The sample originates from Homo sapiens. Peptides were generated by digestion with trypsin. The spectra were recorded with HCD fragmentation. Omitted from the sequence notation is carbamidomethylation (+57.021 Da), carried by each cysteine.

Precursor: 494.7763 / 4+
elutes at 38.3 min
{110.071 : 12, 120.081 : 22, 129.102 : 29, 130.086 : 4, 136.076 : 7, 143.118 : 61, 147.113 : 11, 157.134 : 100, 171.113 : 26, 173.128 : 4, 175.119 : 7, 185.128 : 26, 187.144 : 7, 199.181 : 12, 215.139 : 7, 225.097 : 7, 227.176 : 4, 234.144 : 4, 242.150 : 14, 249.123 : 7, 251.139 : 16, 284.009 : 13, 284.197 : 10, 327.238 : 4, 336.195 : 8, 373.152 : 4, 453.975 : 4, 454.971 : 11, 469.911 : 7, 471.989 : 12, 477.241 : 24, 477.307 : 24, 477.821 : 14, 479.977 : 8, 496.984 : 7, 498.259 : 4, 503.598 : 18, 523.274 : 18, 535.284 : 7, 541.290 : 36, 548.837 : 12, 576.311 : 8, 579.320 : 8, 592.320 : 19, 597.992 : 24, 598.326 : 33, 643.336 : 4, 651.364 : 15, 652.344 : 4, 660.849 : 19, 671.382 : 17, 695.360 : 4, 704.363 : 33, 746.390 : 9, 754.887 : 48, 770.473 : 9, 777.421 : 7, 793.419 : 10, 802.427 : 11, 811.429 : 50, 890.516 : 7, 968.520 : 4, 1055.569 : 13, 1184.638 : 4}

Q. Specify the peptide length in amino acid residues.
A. Length: 19 residues.

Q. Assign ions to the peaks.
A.
147.11 → y1 +K
234.14 → y2 +S
523.27 → y5 +TST
651.36 → y6 +K
1055.57 → y10
592.32 → y11 2+ +Q
660.85 → y12 2+ +H
704.36 → y13 2+ +S
469.91 → y13 3+
754.89 → y14 2+ +T
503.60 → y14 3+
811.43 → y15 2+ +L
541.29 → y15 3+
597.99 → y17 3+ +GI
185.13 → b2 +AL
242.15 → b3 +G
129.10 → y1-H2O
130.09 → y1-NH3
695.36 → y13-H2O 2+
802.43 → y15-H2O 2+
157.13 → a2
143.12 → internal-LG-CO
171.11 → internal-LG
187.14 → internal-LT-CO
199.18 → internal-IL-CO
215.14 → internal-LT
225.10 → internal-SH
227.18 → internal-IL
284.20 → internal-LGI
110.07 → immonium H
120.08 → immonium F
598.33 → y17 3+ M+1

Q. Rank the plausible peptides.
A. ALGILTSHQSGFLKTSTSK
Estimated confidence: almost certain, 99%